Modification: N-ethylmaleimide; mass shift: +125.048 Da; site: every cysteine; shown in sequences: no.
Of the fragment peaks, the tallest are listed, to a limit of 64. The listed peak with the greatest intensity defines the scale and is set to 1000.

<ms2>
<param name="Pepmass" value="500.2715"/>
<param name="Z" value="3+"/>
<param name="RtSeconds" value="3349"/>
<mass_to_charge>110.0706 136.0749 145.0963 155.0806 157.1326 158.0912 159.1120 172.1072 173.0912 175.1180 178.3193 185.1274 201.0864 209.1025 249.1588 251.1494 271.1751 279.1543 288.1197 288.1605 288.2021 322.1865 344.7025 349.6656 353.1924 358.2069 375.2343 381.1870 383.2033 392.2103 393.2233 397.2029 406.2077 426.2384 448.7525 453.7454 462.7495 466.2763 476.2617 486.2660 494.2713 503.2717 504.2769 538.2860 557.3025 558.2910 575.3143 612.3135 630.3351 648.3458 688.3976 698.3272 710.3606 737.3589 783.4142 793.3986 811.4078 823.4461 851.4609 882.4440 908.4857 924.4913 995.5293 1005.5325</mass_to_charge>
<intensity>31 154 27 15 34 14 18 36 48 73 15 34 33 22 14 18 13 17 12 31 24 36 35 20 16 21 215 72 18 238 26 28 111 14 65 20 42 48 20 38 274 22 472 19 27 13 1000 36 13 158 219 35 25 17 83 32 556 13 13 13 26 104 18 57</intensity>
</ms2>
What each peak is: y1 +R 175.1180, y2 +L 288.2021, y3 +S 375.2343, y4 +E 504.2769, y5 +A 575.3143, y5^2 288.1605, y6 +L 688.3976, y6^2 344.7025, y7 +Y 851.4609, y7^2 426.2384, y8 +G 908.4857, y9 +P 1005.5325, y9^2 503.2717, b2 +TA 173.0912, b4 +AH 381.1870, b5 +L 494.2713, b7 +PG 648.3458, b8 +Y 811.4078, b8^2 406.2077, b9 +L 924.4913, b9^2 462.7495, b10 +A 995.5293, y1-NH3 158.0912, y2-NH3 271.1751, y3-NH3 358.2069, y4-H2O 486.2660, y5-H2O 557.3025, y5-NH3 558.2910, y5-H2O^2 279.1543, b2-H2O 155.0806, b5-H2O 476.2617, b7-H2O 630.3351, b8-H2O 793.3986, b8-H2O^2 397.2029, b9-H2O^2 453.7454, a2 145.0963, a4 353.1924, a5 466.2763, a8 783.4142, internal LA-CO 157.1326, internal LA 185.1274, internal AE 201.0864, internal AH 209.1025, internal HL 251.1494, internal AES 288.1197, internal AHL 322.1865, internal AAHL 393.2233, immonium H 110.0706, immonium Y 136.0749
Assignment: TAAHLPGYLAESLR [firm]
Mods: none | Chemical formula: C67H107N19O20 | Calculated monoisotopic mass: 1497.7940 Da | Intensity explained: 88% | Bonds covered: 11 of 13 | Protein match: Proteophosphoglycan ppg4 (FGENESH: predicted gene_12.35, A0A0K3CK00) | Location: 147-160 | Protein's organism: Rhodotorula toruloides | Order taken from the database: T1-A2, A3-H4

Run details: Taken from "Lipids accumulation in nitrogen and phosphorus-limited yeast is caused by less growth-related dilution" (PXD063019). Species listed for the study: Yarrowia lipolytica and Rhodotorula toruloides. Sample conditions: strain: IFO0880; material: cells; method: label-free data-dependent acquisition, Orbitrap Fusion Lumos. Cleaved with trypsin. Fragmentation mode: HCD.